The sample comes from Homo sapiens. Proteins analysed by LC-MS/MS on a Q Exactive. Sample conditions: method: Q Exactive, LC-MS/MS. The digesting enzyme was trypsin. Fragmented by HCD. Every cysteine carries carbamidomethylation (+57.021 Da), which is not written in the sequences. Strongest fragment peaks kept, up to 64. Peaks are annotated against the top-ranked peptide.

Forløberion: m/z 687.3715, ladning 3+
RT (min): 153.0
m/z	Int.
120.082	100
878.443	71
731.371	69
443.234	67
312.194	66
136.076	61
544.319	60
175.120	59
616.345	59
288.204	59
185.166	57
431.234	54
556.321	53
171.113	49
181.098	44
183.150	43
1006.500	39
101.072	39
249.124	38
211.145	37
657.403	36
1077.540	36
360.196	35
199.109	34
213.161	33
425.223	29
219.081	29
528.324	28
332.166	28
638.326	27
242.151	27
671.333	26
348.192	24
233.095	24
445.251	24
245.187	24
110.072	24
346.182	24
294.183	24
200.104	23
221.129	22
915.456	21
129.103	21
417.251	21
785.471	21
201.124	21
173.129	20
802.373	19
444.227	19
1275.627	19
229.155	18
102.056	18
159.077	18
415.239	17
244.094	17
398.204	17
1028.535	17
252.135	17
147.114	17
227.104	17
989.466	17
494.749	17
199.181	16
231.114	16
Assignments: 175.120: y1, 288.204: y2, 417.251: y3, 616.345: y5, 731.371: y6, 878.443: y7, 1006.500: y8, 1077.540: y9, 1275.627: y11, 638.326: y11^2+, 213.161: b2, 360.196: b3, 431.234: b4, 544.319: b5, 657.403: b6, 785.471: b7, 989.466: y8-17, 494.749: y8-18^2+, 185.166: a2, 171.113: internal PT-28, 181.098: internal PT-18, 199.109: internal PT, 200.104: internal AQ, 219.081: internal M[Oxidation]A, 242.151: internal LQ, 332.166: internal M[Oxidation]AL, 398.204: internal QPTA, 445.251: internal M[Oxidation]ALL, 101.072: Q immonium, 102.056: E immonium, 120.082: F immonium
Likeliest peptide: IVM[Oxidation]ALLQPTAQFDAQELR
Estimated confidence: very high
Modifications: oxidation on M3
Calculated monoisotopic mass: 2059.0772 Da
Backbone bonds with an ion: 14 of 17
Organism: Homo sapiens
Neutral mass: 2059.093 Da